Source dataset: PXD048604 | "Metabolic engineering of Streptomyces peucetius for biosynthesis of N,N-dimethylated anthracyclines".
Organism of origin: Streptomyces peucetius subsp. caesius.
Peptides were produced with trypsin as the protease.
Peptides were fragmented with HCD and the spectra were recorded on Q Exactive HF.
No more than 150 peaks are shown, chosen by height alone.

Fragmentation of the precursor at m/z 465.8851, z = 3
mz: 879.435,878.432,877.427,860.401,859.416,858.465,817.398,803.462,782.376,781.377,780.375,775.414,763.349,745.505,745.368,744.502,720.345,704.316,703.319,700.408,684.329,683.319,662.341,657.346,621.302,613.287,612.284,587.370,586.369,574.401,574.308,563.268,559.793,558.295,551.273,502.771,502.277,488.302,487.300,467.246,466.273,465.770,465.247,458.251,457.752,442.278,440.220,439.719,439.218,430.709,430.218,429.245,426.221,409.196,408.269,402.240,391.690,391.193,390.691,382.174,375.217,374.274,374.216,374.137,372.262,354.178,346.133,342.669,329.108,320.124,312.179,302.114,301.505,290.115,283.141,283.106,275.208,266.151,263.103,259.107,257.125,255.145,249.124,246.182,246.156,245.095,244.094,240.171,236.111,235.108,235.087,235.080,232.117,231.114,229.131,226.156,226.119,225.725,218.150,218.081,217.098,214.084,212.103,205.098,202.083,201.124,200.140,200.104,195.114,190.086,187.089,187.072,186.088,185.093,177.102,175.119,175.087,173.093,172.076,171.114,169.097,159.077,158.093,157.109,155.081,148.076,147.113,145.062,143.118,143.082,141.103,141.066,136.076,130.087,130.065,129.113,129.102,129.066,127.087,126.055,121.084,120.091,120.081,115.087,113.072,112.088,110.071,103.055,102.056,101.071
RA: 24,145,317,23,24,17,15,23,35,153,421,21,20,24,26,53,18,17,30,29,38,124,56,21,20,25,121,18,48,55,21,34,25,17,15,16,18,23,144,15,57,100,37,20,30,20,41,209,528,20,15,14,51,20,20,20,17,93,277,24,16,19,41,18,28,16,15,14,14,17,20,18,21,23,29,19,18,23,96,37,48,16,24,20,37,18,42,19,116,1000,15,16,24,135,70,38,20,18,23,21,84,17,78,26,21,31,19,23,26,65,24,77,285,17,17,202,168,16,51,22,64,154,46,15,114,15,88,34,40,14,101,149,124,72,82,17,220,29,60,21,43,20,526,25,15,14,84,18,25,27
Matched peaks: 175.119 is y1, 312.179 is y2, 426.221 is y3, 612.284 is y5, 683.319 is y6, 780.375 is y7, 390.691 is y7(2+), 877.427 is y8, 439.218 is y8(2+), 263.103 is b2, 320.124 is b3, 157.109 is y1-H2O, 158.093 is y1-NH3, 409.196 is y3-NH3, 763.349 is y7-NH3, 382.174 is y7-NH3(2+), 859.416 is y8-H2O, 860.401 is y8-NH3, 302.114 is b3-H2O, 235.108 is a2, 101.071 is int. GA-CO, 115.087 is int. AA-CO, 129.066 is int. GA, 141.103 is int. AP-CO, 143.082 is int. AA, 159.077 is int. GE-CO, 169.097 is int. AP, 177.102 is int. FG-CO, 186.088 is int. GGA, 187.072 is int. GE, 195.114 is int. PP, 200.104 is int. GAA, 205.098 is int. FG, 226.119 is int. PAG, 244.094 is int. EN, 257.125 is int. GGAA, 266.151 is int. APP, 102.056 is Imm-E, 110.071 is Imm-H, 112.088 is Imm-R-NH3, 120.081 is Imm-F, 129.113 is Imm-R, 121.084 is Imm-F M+1, 187.089 is int. GGA M+1, 236.111 is a2 M+1, 391.193 is y7(2+) M+1, 439.719 is y8(2+) M+1, 440.220 is y8(2+) M+2, 613.287 is y5 M+1, 781.377 is y7 M+1, 782.376 is y7 M+2, 878.432 is y8 M+1, 879.435 is y8 M+2
Proposed peptide: DFGGAAPPAGENHR [firm]
Explained intensity: 62%
Bonds covered: 9 of 13
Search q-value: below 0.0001